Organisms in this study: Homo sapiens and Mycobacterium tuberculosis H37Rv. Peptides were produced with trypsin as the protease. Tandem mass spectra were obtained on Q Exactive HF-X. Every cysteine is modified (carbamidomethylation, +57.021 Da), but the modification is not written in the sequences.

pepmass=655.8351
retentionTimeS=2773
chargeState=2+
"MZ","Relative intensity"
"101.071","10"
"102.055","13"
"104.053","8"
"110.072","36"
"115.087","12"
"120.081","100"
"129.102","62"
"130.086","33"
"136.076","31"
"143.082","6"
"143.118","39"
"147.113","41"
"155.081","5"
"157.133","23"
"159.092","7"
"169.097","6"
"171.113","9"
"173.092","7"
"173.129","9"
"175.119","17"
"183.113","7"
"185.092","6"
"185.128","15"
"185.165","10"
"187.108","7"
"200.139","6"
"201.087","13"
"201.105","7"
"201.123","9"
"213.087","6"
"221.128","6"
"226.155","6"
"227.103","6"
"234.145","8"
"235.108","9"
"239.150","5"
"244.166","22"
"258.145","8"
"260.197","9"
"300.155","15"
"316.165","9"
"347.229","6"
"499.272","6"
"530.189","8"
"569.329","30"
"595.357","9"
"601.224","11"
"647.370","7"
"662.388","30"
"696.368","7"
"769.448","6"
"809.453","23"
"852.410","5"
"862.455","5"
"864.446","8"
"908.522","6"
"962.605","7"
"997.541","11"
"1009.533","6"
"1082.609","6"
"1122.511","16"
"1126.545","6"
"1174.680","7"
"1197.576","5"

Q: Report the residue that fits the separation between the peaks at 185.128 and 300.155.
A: gap=115.027; residue=aspartate (D); residue mass=115.027

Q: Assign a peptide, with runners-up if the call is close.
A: IADFSDPAFISK
Assignment confidence: very strong, 99%

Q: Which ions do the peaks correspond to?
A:
y1	147.11
y2	234.15
y3	347.23
y6	662.39
y8	864.45
y10	1126.55
y11	1197.58
b2	185.13
b3	300.16
y1-H2O	129.10
y1-NH3	130.09
a2	157.13
int. PAF	316.17
Imm-F	120.08